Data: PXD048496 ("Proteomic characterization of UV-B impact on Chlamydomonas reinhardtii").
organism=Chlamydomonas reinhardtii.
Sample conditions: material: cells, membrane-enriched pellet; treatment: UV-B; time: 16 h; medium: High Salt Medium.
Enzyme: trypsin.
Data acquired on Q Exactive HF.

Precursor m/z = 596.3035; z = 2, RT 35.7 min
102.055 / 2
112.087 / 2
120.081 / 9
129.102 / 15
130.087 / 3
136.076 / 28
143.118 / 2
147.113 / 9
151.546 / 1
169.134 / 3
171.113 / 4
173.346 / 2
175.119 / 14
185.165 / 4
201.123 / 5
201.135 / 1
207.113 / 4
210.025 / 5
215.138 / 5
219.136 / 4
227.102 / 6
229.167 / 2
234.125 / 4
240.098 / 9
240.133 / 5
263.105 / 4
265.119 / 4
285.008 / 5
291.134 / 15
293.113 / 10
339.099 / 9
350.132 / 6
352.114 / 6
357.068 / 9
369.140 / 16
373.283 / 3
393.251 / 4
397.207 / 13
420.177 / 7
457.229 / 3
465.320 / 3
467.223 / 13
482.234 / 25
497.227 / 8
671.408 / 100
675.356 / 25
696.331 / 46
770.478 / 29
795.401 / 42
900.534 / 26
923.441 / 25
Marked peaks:
y1: 175.12
y4: 482.23
y6: 696.33
y7: 795.40
b4: 397.21
R-NH3 immonium: 112.09
Y immonium: 136.08
Sequences that fit:
* [Gln->pyro-Glu]-QTALVVDSGYR (prob. 0.90)
Modifications: cyclisation to pyroglutamate on the N-terminus; Monoisotopic mass: 1190.5932 Da; Precursor error: -0.6 ppm; Matched intensity: 28%; Backbone bonds with an ion: 4 of 10; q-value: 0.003; Protein: Actin-related protein (CHLRE_06g249200v5, A0A2K3DLT7); Species: Chlamydomonas reinhardtii; Residues the ladder does not order: Q1-L4, V6-D7, S8-Y10